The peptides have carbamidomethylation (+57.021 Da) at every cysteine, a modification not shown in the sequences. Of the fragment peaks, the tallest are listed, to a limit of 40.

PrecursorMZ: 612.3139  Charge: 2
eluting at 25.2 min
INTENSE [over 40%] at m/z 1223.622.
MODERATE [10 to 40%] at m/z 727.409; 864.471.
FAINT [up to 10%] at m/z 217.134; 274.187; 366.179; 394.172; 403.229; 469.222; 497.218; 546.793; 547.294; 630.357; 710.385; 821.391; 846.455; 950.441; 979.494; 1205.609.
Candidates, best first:
1) MLDHPNIEVR (confident, 99%)
Formula: C52H86N16O16S; Monoisotopic mass: 1222.6128 Da; Precursor error: +0.3 ppm; Explained intensity: 95%; Bond coverage: 7 of 9; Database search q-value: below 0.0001; Protein match: UDP-galactopyranose mutase (CCNA_00465, A0A0H3C4Q9); Protein positions: 208-217; Protein's organism: Caulobacter vibrioides; Measured neutral mass: 1222.613 Da; Residues the ladder does not order: N6-I7, V9-R10
Labelled peaks:
* 217.134 = a2+
* 274.187 = y2+
* 366.179 = int. LDH
* 403.229 = y3+
* 469.222 = a4+
* 497.218 = b4+
* 546.793 = y9++
* 630.357 = y5+
* 710.385 = y6-NH3+
* 727.409 = y6+
* 821.391 = b7+
* 846.455 = y7-H2O+
* 864.471 = y7+
* 950.441 = b8+
* 979.494 = y8+
* 1223.622 = prec+

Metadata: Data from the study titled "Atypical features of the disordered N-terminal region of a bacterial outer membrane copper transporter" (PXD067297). The specimen is from Caulobacter vibrioides NA1000. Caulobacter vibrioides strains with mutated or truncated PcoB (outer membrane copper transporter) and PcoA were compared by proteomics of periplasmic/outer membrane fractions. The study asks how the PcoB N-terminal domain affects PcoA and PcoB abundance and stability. Recorded for this sample: strain: NA1000; medium: PYE. Protease used: trypsin. The spectra were recorded on timsTOF Pro.